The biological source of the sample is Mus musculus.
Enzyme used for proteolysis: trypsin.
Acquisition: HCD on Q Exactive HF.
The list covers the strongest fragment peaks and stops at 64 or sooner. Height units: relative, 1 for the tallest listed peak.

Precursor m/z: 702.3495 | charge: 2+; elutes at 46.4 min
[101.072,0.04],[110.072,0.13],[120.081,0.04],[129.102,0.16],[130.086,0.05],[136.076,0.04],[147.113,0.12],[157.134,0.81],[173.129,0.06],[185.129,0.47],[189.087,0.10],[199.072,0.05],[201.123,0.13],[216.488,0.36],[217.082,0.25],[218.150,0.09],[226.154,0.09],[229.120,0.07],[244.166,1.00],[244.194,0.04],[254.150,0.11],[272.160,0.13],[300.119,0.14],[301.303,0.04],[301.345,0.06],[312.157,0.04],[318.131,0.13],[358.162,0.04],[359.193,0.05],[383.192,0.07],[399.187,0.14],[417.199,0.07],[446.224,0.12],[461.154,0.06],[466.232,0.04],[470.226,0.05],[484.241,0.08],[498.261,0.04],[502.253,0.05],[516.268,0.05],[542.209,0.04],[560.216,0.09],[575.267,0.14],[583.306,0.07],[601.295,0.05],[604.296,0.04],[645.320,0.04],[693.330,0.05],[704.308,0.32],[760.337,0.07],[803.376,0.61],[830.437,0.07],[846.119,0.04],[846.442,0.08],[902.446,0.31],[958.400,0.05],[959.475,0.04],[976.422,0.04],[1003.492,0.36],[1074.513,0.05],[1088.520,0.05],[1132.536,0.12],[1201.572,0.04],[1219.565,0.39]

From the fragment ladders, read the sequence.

The 2+ precursor at m/z 702.3495 corresponds to a neutral mass of 1402.684 Da.

y series | from C-terminus | start H2O + H+ (19.018):
y1 147.113: +128.095 = K
y2 244.166: +97.053 = P
y3 359.193: +115.027 = D
y4 446.224: +87.031 = S
y5 575.267: +129.043 = E
y6 704.308: +129.041 = E
y7 803.376: +99.068 = V
y8 902.446: +99.070 = V
y9 1003.492: +101.046 = T
y10 1132.536: +129.044 = E
y11 1219.565: +87.029 = S
Remainder from the last y ion to MH+: 184.13 = a gap, perhaps A + L/I

From a start of one proton (1.007), the b ions read from the N-terminal end:
b2 185.129: +184.122 = a gap, perhaps A + L/I
b3 272.160: +87.031 = S
b5 502.253: +230.093 = a gap, perhaps E + T, or M + V

Putting the steps together: (184.122 Da)SETVVEESDPK. This is not a full sequence.

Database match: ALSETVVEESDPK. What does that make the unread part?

Gap 184.122 -> AL (184.121)
The whole peptide comes to 1402.683 Da, against 1402.684 measured.

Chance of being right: 99%
Fragment assignments:
- y1-H2O, 129.102
- y1-NH3, 130.086
- y1, 147.113
- a2, 157.134
- int(LS-CO), 173.129
- b2, 185.129
- int(SE-CO), 189.087
- int(SE-H2O), 199.072
- int(LS), 201.123
- int(SE), 217.082
- y2-H2O, 226.154
- int(VE), 229.120
- y2, 244.166
- b3-H2O, 254.150
- b3, 272.160
- int(SDP), 300.119
- int(SET), 318.131
- int(VEE), 358.162
- y3, 359.193
- b4-H2O, 383.192
- int(SETV), 417.199
- y4, 446.224
- int(EESD), 461.154
- b5-H2O, 484.241
- b5, 502.253
- y5, 575.267
- b6-H2O, 583.306
- y6, 704.308
- y7, 803.376
- y8, 902.446
- y9, 1003.492
- y10, 1132.536
- y11, 1219.565